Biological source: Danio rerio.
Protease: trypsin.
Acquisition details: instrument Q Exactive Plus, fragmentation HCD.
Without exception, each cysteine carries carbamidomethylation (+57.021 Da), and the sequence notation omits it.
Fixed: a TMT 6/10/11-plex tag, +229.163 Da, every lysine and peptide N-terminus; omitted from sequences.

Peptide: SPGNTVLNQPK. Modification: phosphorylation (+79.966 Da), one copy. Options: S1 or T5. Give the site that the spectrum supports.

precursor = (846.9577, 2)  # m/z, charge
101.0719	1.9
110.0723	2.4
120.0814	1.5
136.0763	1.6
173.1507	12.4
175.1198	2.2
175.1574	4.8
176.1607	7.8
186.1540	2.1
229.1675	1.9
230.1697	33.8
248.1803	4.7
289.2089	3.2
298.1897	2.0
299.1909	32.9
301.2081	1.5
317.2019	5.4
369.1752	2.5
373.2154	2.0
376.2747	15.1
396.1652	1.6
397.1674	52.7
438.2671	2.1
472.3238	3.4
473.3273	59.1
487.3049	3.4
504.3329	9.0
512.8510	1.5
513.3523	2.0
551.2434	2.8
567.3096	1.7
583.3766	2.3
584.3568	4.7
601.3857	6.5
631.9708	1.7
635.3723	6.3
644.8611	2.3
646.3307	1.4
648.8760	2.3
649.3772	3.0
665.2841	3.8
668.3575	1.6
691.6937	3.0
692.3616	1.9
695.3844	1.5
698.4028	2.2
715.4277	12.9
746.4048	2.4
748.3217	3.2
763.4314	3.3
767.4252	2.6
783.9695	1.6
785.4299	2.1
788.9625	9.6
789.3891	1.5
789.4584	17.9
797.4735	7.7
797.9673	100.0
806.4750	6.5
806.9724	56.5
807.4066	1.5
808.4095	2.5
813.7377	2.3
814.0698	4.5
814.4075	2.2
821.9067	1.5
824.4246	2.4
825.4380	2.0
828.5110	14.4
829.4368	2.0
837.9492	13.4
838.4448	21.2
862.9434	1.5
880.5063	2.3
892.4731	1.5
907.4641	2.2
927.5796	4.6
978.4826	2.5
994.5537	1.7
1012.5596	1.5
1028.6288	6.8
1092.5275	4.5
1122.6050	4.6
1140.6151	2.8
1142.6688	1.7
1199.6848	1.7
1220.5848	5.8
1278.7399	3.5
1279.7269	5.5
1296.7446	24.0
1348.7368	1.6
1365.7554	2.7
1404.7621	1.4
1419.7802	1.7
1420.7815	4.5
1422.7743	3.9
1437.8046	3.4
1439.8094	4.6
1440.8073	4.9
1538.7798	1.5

Checked against b1 at 397.1674, y7 at 1028.6288 and y10 at 1296.7446: S1 fits, no fit for T5. Site: S1. Peptide: S[Phospho]PGNTVLNQPK.

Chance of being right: 99%
Peak annotations: 101.0719: Imm-Q, 230.1697: cleaved tag, 369.1752: a1, 376.2747: y1, 397.1674: b1, 473.3273: y2, 551.2434: b3, 567.3096: b4-H3PO4, 583.3766: y3-H2O, 584.3568: y3-NH3, 601.3857: y3, 648.8760: y10(2+), 649.3772: y10(2+) iso1, 665.2841: b4, 668.3575: b5-H3PO4, 698.4028: y4-NH3, 715.4277: y4, 748.3217: b5-H2O, 767.4252: b6-H3PO4, 797.9673: parent-H3PO4(2+), 828.5110: y5, 837.9492: parent-H2O(2+), 838.4448: parent-NH3(2+), 880.5063: b7-H3PO4, 927.5796: y6, 978.4826: b7, 994.5537: b8-H3PO4, 1028.6288: y7, 1092.5275: b8, 1122.6050: b9-H3PO4, 1142.6688: y8, 1199.6848: y9, 1220.5848: b9, 1278.7399: y10-H2O, 1279.7269: y10-NH3, 1296.7446: y10